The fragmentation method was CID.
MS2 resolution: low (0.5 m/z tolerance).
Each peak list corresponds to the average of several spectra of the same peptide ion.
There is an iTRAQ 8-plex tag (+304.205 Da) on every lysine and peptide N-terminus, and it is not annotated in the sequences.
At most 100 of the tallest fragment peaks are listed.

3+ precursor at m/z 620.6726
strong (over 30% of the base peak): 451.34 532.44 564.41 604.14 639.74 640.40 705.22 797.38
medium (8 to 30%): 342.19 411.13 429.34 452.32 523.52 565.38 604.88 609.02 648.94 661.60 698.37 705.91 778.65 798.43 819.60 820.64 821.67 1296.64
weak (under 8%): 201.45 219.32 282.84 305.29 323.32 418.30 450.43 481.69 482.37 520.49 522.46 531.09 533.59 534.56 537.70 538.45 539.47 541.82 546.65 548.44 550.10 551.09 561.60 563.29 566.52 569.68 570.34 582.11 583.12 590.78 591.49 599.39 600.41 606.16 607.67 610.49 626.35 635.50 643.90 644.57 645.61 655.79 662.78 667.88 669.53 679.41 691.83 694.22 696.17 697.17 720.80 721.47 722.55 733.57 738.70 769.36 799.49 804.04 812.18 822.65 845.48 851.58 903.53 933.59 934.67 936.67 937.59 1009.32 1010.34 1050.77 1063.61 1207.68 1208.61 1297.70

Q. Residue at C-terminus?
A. It is lysine (K).

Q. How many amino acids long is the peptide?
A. 11 residues in total.

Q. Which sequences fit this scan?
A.
1) MDFVPDESAIK [firm]

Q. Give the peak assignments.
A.
451.34: y1
452.32: y1 isotope
523.52: y7-H2O^2 or a2
532.44: y7^2
564.41: y2
565.38: y2 isotope
604.14: b8-H2O^2
635.50: y3
639.74: b9-H2O^2
648.94: b9^2
698.37: b3
705.22: b10^2
722.55: y4
797.38: b4
798.43: b4 isotope
851.58: y5
1063.61: y7
1296.64: b9
1297.70: b9 isotope